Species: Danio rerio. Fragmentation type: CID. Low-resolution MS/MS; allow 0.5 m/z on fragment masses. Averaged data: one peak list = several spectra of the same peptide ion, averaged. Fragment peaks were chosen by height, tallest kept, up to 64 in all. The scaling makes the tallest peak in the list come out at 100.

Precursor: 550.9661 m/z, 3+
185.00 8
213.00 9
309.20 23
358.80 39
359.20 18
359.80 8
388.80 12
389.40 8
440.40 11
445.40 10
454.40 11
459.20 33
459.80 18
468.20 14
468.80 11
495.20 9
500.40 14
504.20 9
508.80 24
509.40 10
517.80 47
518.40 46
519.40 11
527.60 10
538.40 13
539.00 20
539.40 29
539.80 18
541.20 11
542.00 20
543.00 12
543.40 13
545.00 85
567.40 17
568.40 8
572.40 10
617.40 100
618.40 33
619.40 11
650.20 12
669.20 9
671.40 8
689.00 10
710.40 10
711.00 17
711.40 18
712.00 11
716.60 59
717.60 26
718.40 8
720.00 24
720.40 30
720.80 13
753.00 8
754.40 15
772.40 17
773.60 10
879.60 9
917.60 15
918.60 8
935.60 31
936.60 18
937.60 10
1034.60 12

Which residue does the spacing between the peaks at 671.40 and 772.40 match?
A difference of 101.00 is observed; it matches threonine (T), residue mass 101.05.

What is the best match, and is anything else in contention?
LVTELDTYVVEIEK
Confidence: high
Other contenders: n/a

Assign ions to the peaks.
| m/z | ion |
|---|---|
| 358.80 | y6(2+) |
| 389.40 | y3 |
| 440.40 | y7(2+) |
| 459.20 | b8-H2O(2+) |
| 517.80 | b9(2+) |
| 518.40 | y4 |
| 519.40 | y4+i |
| 538.40 | b5-H2O |
| 545.00 | parent-H2O(3+) |
| 567.40 | b10(2+) |
| 617.40 | y5 |
| 618.40 | y5+i |
| 671.40 | b6 |
| 716.60 | y6 |
| 717.60 | y6+i |
| 720.00 | y12(2+) |
| 753.00 | b13(2+) |
| 772.40 | b7 |
| 773.60 | b7+i |
| 879.60 | y7 |
| 935.60 | b8 |
| 936.60 | b8+i |
| 1034.60 | b9 |

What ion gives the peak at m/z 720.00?
Ion y12(2+) is the peak at m/z 720.00: the last 12 residues (TELDTYVVEIEK), charge 2+.

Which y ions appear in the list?
y3, y4, y5, y6, y7 and y12.

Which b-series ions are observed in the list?
b6, b7, b8, b9, b10 and b13.

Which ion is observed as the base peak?
Assignment for m/z 617.40: y5, i.e. the last 5 residues (VEIEK), charge 1+.